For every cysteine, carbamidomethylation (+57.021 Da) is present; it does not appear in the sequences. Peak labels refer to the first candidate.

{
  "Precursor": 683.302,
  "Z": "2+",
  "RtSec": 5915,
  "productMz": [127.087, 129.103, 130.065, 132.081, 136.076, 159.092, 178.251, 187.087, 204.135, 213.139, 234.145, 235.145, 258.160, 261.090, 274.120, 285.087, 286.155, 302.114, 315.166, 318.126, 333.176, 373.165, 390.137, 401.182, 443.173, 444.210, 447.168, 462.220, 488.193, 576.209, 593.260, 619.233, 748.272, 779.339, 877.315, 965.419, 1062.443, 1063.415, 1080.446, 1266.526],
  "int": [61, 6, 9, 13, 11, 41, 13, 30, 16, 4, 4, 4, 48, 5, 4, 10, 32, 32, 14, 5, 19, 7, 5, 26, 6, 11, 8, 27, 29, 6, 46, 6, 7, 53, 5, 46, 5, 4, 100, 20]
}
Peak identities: y2 = 204.14, y3 = 333.18, y4 = 462.22, y5 = 593.26, y6 = 779.34, y7 = 965.42, y8 = 1080.45, y9 = 1266.53, b2 = 286.16, b3 = 401.18, y1-18 = 129.10, y3-18 = 315.17, y4-18 = 444.21, y8-18 = 1062.44, y8-17 = 1063.42, a2 = 258.16, int ME = 261.09, int WD-28 = 274.12, int WD = 302.11, int WM = 318.13, int WW = 373.17, int WME = 447.17, int WDW = 488.19, int WMEE = 576.21, int DWWM = 619.23, immonium W = 159.09
Candidate: VWDWWMEEGK
Estimated probability: 0.99
Molecular formula: C65H84N14O17S
Explained intensity: 77%
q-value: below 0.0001
Order not shown by the fragments: G9-K10

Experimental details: The biological material was derived from Moorella thermoacetica ATCC 39073. Experimental condition: strain: ATCC 39073. The protease used was trypsin. For these measurements the instrument was Orbitrap Fusion Lumos and fragmentation was done by HCD.